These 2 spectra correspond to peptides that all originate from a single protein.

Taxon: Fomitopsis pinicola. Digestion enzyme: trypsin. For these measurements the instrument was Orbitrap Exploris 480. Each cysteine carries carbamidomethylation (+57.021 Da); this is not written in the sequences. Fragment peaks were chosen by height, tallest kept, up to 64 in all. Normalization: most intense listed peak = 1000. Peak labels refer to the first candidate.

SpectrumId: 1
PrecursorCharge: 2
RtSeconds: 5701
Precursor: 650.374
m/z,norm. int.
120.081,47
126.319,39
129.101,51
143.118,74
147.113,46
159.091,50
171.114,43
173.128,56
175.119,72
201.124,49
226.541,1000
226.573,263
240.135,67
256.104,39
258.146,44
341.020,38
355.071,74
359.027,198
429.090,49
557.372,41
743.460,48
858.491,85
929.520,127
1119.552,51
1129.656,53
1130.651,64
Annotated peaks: 175.119 (y1 +R); 557.372 (y5); 743.460 (y6 +W); 858.491 (y7 +D); 929.520 (y8 +A); 1129.656 (y10 +SL); 171.114 (b2 +GL); 258.146 (b3 +S); 240.135 (b3-H2O); 143.118 (a2); 159.091 (W immonium); 1130.651 (y10 isotope)
Hits:
#1 GLSLADWALVVR - secure

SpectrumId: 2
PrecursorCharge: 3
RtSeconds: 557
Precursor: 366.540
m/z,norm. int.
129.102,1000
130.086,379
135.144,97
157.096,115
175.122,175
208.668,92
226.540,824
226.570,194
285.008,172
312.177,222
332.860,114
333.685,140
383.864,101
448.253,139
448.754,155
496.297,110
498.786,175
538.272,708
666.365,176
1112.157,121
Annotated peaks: 175.122 (y1 +R); 312.177 (y2 +H); 538.272 (y4 +PE); 666.365 (y5 +K); 333.685 (y5++); 448.253 (y7++ +TK); 498.786 (y8++ +T); 448.754 (y7++ isotope)
Hits:
#1 TTTKKPEHR - secure

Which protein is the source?
rRNA adenine N(6)-methyltransferase (FOMPIDRAFT_1025135, S8DVS5, Fomitopsis schrenkii).

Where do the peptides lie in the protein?
TTTKKPEHR (263-271), GLSLADWALVVR (350-361).

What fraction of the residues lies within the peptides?
21 out of 391 residues (5%).